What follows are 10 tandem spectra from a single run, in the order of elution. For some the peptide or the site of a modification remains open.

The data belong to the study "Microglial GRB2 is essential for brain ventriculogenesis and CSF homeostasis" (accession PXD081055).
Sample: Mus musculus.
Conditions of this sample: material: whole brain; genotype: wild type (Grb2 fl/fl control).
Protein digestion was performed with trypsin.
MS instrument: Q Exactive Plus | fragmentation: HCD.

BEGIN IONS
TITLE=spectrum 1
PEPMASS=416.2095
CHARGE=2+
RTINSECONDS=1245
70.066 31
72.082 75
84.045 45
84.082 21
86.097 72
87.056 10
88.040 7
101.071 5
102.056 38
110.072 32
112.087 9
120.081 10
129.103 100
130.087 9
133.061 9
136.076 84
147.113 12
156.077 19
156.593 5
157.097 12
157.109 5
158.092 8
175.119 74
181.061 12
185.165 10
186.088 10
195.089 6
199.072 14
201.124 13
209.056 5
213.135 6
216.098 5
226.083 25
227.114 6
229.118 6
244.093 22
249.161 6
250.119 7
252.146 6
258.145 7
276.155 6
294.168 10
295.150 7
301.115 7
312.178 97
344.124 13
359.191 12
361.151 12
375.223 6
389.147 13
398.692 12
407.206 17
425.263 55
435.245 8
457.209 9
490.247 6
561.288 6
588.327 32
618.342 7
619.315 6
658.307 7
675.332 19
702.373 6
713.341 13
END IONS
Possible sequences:
1. GVNADVEK (confidence 90%)
Molecular formula: C34H58N10O14
Mass error: -10.8 ppm
Cleavages seen: 6 of 7
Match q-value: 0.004
Ions assigned: V immonium 72.082 | E-H2O immonium 84.045 | K-NH3 immonium 84.082 | N immonium 87.056 | D immonium 88.040 | E immonium 102.056 | a2 129.103 | y1-NH3 130.087 | y1 147.113 | b2 157.097 | y2-H2O 258.145 | y2 276.155 | internal NAD 301.115 | y3 375.223 | p-H2O^2 407.206 | b5 457.209 | y4 490.247 | y5 561.288 | y6-NH3 658.307 | y6 675.332

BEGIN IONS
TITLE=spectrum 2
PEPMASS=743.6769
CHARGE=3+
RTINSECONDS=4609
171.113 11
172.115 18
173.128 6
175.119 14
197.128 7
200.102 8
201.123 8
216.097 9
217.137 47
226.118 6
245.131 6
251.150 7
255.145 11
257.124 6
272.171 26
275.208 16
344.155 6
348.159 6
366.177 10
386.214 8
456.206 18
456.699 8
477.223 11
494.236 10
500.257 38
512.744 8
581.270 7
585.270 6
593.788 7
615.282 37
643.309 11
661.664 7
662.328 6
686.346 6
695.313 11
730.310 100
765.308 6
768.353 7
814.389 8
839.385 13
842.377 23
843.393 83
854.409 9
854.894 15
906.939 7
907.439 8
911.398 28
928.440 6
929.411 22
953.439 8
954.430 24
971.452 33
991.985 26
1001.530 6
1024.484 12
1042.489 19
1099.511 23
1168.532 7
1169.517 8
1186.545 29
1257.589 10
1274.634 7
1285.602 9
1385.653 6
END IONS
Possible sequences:
1. AAWGEADSRAN(deam)GYPHAPGGSTR (confidence 15%)
2. RPSEAKSTDGEEGWKGDSHR (confidence 5%)
3. anything else (confidence 80%)
Ions assigned for the leading candidate: y1 175.119 | y10-H2O^2 512.744 | y13^2 643.309 | y10-H2O 1024.484 | y10 1042.489 | y11 1099.511 | b12-H2O 1169.517 | y13 1285.602

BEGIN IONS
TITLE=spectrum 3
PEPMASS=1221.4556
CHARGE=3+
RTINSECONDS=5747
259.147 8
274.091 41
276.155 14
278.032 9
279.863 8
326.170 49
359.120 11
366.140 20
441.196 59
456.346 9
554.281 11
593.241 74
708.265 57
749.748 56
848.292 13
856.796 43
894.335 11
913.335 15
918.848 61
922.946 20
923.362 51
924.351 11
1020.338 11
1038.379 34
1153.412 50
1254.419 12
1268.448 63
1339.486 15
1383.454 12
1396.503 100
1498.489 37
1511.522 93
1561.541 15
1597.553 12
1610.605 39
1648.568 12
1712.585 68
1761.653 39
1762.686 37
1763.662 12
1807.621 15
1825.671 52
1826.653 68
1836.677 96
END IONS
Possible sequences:
1. FSEM(ox)MDHMGGDEDVDLPEVDGADDDSQDSDDEK as its M+1 isotope (confidence 40%)
2. FSEMM(ox)DHMGGDEDVDLPEVDGADDDSQDSDDEK as its M+1 isotope (confidence 30%)
3. FSEMMDHM(ox)GGDEDVDLPEVDGADDDSQDSDDEK as its M+1 isotope (confidence 25%)
Ions assigned for the leading candidate: y2 276.155 | internal DLP 326.170 | internal GGDE 359.120 | internal PEVD 441.196 | y5 593.241 | y6 708.265 | b13^2 749.748 | b15^2 856.796 | b16^2 913.335 | y17^2 918.848 | y8 923.362 | y9 1038.379 | y10 1153.412 | b11 1254.419 | y11 1268.448 | y12 1339.486 | b12 1383.454 | y13 1396.503 | b13 1498.489 | y14 1511.522 | b14 1597.553 | y15 1610.605 | b15 1712.585 | b16 1825.671 | y17 1836.677

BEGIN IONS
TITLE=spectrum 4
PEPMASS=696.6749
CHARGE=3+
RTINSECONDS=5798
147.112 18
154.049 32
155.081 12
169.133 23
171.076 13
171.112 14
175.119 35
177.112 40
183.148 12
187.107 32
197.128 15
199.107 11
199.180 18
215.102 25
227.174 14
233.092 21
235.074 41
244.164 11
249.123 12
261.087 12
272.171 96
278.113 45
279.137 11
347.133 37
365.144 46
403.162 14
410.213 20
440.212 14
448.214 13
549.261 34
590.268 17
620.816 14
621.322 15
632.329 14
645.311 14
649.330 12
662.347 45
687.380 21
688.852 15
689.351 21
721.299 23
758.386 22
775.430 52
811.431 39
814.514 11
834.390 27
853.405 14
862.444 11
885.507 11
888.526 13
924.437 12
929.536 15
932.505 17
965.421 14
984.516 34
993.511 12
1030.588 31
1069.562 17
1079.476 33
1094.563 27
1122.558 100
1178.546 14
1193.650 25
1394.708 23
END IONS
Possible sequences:
1. SM(ox)MTPINDLHTADSLNLAK (confidence 75%)
2. anything else (confidence 25%)
Ions assigned: y1 147.112 | b2-CH4SO 171.076 | b2 235.074 | b4-CH4SO 403.162 | y12^2 649.330 | y15^2 811.431 | y9 932.505 | y10 1069.562

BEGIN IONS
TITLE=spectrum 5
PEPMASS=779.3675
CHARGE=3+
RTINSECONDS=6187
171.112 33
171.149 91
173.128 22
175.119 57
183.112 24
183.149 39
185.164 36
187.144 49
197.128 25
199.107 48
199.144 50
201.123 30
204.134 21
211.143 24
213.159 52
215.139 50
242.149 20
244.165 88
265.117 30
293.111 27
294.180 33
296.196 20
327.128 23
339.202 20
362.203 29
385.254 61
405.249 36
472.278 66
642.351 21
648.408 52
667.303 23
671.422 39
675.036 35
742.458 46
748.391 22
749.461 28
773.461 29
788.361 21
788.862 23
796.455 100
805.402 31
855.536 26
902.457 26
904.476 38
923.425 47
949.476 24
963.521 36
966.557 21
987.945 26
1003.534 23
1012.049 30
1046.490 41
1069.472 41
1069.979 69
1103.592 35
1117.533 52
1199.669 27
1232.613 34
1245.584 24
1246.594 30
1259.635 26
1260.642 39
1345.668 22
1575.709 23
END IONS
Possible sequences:
1. VVYENGVFM(ox)CAEGTGKFCPLR (confidence 85%)
2. anything else (confidence 15%)
Molecular formula: C103H158N26O30S3
Mass error: +0.3 ppm
Cleavages seen: 6 of 20
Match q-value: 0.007
Ions assigned: a2 171.149 | y1 175.119 | b2 199.144 | b3 362.203 | y3 385.254 | y14^2 788.361 | y14^2 iso1 788.862 | y8-NH3 904.476 | y17^2 923.425 | y18^2 987.945 | y19^2 1069.472 | y19^2 iso1 1069.979 | y14 1575.709

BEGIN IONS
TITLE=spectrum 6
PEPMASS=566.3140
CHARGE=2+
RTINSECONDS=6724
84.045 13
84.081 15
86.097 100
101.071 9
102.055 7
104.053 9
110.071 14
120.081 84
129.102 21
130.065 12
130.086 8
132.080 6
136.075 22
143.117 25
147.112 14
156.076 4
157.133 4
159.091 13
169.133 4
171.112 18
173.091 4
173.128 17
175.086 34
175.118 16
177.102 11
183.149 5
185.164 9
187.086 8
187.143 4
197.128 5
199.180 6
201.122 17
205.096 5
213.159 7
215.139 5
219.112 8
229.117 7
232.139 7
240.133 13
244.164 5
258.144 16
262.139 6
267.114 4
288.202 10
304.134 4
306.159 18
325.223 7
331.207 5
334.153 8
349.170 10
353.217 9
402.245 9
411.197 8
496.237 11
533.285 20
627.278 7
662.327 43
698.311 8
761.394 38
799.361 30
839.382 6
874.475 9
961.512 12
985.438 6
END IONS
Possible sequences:
1. GLSLVEMAVGR (confidence 99%)
Molecular formula: C48H86N14O15S
Mass error: +1.5 ppm
Cleavages seen: 9 of 10
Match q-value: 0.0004
Ions assigned: E-H2O immonium 84.045 | L/I immonium 86.097 | E immonium 102.055 | M immonium 104.053 | a2 143.117 | b2 171.112 | y1 175.118 | y2 232.139 | b3-H2O 240.133 | b3 258.144 | y3 331.207 | b4-H2O 353.217 | y4 402.245 | y5 533.285 | y6 662.327 | y7 761.394 | y8 874.475 | y9 961.512

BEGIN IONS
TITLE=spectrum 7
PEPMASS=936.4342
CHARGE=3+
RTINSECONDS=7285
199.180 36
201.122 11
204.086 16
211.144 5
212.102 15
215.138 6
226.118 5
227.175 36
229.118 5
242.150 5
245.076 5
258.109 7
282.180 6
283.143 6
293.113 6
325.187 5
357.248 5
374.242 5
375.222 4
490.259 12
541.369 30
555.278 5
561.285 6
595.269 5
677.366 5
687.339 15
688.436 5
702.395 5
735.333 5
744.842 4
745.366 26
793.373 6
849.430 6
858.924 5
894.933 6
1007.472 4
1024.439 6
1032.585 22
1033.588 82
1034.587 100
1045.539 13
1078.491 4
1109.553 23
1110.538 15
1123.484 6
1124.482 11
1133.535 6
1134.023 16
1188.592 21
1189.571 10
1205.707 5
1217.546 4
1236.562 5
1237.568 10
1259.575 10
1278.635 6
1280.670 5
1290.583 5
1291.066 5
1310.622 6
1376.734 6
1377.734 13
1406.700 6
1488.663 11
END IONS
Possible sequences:
1. ILFYDSEQDKEQ(deam)SNPYM(ox)VLDIDK (confidence 45%)
2. ILFYDSEQ(deam)DKEQSNPYM(ox)VLDIDK (confidence 35%)
3. ILFYDSEQDKEQSN(deam)PYM(ox)VLDIDK (confidence 5%)
4. anything else (confidence 15%)
Ions assigned for the leading candidate: a2 199.180 | b2 227.175 | b3 374.242 | y3 375.222 | y9^2 555.278 | y6 702.395 | y7 849.430 | y18^2 1078.491 | y9 1109.553 | y20^2 1217.546 | y21^2 1291.066 | y11 1310.622

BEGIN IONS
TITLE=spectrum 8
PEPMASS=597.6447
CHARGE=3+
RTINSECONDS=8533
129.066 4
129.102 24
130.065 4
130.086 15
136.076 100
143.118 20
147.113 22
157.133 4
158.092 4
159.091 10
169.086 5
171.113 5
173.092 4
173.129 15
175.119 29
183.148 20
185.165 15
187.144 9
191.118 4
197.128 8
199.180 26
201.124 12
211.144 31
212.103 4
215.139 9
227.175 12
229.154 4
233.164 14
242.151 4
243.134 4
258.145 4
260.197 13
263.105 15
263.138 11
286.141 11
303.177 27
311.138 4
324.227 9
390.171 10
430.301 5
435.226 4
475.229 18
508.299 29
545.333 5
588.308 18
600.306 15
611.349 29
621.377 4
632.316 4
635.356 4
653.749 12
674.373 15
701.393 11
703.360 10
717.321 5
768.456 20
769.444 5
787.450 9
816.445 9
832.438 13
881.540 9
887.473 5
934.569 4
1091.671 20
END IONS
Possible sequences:
1. M(ox)ELPIISSAMLIGDQR as its M+1 isotope (confidence 99%)
Molecular formula: C76H132N20O25S2
Cleavages seen: 8 of 15
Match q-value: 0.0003
Ions assigned: y1-NH3 158.092 | y1 175.119 | y5-NH3^2 286.141 | y2 303.177 | b3 390.171 | y4 475.229 | y5 588.308 | b5 600.306 | y6 701.393 | y7 832.438

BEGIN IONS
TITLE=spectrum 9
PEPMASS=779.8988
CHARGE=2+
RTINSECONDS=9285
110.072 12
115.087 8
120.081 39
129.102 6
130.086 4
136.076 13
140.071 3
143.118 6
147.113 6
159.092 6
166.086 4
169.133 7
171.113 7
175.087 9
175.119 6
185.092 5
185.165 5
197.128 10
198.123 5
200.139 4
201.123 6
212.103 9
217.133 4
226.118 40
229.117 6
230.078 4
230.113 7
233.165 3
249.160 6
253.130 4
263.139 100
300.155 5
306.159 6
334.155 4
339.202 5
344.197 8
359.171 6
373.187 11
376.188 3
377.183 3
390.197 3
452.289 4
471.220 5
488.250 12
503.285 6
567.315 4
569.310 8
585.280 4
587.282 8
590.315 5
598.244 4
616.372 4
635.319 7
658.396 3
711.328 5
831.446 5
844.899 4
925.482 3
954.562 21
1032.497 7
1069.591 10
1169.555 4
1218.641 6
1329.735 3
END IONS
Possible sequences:
1. GILDGNSAPVFPQPF (confidence 75%)
2. anything else (confidence 25%)
Ions assigned: F immonium 120.081 | a2 143.118 | y1 166.086 | b2 171.113 | y2 263.139 | internal PVF 344.197 | y3-H2O 373.187 | y4-NH3 471.220 | y4 488.250 | internal PVFPQ 569.310 | y5 635.319 | b8-NH3 711.328 | y7 831.446

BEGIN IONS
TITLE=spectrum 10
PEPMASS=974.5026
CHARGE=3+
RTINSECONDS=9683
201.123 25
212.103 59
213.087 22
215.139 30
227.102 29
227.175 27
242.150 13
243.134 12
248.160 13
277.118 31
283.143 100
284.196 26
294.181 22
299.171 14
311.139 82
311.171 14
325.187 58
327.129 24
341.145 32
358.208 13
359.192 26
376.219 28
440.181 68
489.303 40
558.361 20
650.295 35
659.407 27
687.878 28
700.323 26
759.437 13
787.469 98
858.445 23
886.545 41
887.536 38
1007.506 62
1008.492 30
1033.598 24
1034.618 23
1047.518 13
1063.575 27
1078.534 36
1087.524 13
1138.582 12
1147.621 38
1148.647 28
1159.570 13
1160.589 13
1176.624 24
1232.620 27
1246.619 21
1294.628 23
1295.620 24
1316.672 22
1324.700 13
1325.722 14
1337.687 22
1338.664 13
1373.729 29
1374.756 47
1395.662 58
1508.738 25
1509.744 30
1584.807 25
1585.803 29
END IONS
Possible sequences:
1. LLGFGSALLDNVDPNPENFVGAGIIQTK + a sodium ion in place of a proton (+21.982 Da) (site open) (confidence 40%)
2. anything else (confidence 60%)
Ions assigned: b2 227.175 | internal AGI 242.150 | y2 248.160 | b3 284.196 | internal GAGI 299.171 | internal DPN 327.129 | internal NPE 341.145 | y3-H2O 358.208 | y3-NH3 359.192 | y3 376.219 | y4 489.303 | y6 659.407 | b8 759.437 | y8 787.469 | y9 886.545 | y10 1033.598 | y21^2 1138.582 | b13 1337.687 | y13 1373.729